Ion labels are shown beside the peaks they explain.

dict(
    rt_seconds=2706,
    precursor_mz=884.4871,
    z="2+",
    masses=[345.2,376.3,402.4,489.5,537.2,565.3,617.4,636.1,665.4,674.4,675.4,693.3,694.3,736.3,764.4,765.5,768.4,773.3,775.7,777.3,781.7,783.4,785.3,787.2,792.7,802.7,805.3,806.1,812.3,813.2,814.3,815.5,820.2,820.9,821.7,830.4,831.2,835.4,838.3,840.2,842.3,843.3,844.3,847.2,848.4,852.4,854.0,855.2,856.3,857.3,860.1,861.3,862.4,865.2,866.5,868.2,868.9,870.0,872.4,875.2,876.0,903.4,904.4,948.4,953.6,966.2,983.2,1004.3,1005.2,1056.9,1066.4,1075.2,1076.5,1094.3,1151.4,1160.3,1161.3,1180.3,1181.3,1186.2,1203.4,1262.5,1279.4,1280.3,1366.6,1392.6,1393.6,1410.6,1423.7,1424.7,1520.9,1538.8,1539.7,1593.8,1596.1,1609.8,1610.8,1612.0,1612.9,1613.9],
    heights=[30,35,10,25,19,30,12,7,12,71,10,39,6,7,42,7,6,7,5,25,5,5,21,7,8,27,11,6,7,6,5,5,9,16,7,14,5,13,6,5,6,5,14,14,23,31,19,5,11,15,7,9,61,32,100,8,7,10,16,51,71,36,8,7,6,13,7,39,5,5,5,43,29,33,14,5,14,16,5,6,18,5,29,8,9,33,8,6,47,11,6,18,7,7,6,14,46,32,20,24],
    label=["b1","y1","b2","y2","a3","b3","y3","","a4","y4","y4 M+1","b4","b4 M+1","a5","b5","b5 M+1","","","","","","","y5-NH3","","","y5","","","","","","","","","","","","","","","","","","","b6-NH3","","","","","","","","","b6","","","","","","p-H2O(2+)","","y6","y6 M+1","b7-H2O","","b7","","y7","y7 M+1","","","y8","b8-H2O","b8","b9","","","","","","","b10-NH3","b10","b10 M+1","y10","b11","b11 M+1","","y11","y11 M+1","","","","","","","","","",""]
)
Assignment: [TMT6plex]-DGYQATTQGQLK[TMT6plex]
Est. probability: 99%
Modified residues: a TMT 6/10/11-plex tag on the N-terminus and a TMT 6/10/11-plex tag on K12; Molecular formula: C71[13C]8H128N18[15N]2O25; Precursor error: +1.6 ppm; Share of listed intensity explained: 50%; Measured neutral mass: 1766.960 Da

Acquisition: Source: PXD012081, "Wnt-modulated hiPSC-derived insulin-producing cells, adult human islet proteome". The biological source of the sample is Homo sapiens. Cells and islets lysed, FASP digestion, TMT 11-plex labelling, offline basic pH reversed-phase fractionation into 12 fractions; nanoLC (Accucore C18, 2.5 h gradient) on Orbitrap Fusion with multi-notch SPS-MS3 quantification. Recorded for this sample: run type: fraction series; material: hiPSC-derived pancreatic endocrine cells and adult pancreatic islets (mixed in TMT pool); extract: basic pH reversed-phase peptide fraction. The proteins underwent trypsin digestion. The peptide ions were fragmented by CID; the mass spectrometer was Orbitrap Fusion. Low-resolution MS/MS; allow 0.5 m/z on fragment masses.